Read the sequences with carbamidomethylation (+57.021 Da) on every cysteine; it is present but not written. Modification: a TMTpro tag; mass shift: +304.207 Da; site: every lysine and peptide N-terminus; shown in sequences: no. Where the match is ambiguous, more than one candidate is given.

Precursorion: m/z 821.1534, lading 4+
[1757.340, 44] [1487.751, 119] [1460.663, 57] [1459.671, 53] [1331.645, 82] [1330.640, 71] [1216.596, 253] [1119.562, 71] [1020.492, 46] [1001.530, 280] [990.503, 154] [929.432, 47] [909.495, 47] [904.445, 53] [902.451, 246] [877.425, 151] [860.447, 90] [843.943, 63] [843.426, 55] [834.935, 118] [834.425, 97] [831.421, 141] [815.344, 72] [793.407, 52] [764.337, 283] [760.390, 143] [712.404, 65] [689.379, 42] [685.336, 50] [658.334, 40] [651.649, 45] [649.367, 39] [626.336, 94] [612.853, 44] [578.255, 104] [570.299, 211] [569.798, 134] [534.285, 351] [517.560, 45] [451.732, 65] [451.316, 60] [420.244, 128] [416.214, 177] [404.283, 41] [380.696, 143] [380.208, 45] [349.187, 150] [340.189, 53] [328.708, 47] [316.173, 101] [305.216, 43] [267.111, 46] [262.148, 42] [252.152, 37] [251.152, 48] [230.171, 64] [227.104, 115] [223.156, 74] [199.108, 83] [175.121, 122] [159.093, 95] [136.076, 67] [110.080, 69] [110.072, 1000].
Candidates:
#1 DNPEAAVHIFEGTHENPELIWNDSSR (0.99)
Mods: only the fixed ones
Monoisotopic mass: 3280.5710 Da
Mass error: +4.1 ppm
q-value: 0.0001
Measured neutral mass: 3280.584 Da
Residues whose order the peaks leave open: P3-E4, F10-T13, N22-D23
Peak labels: 175.121 (y1), 262.148 (y2), 349.187 (y3), 578.255 (y5), 764.337 (y6), 877.425 (y7), 990.503 (y8), 1119.562 (y9), 1216.596 (y10), 1330.640 (y11), 1459.671 (y12), 420.244 (b1), 534.285 (b2), 760.390 (b4), 831.421 (b5), 902.451 (b6), 1001.530 (b7), 569.798 (b8^2), 626.336 (b9^2), 843.426 (b13^2), 834.425 (b13-18^2), 199.108 (PE-28 internal), 223.156 (HI-28 internal), 227.104 (PE internal), 251.152 (HI internal), 267.111 (HE internal), 340.189 (PEL internal), 110.072 (imm. H), 159.093 (imm. W), 305.216 (intact tag), 1331.645 (y11 13C), 1460.663 (y12 13C)

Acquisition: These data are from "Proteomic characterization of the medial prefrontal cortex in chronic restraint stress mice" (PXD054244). organism=Mus musculus. Protease used: trypsin. The instrument used was Orbitrap Fusion Lumos.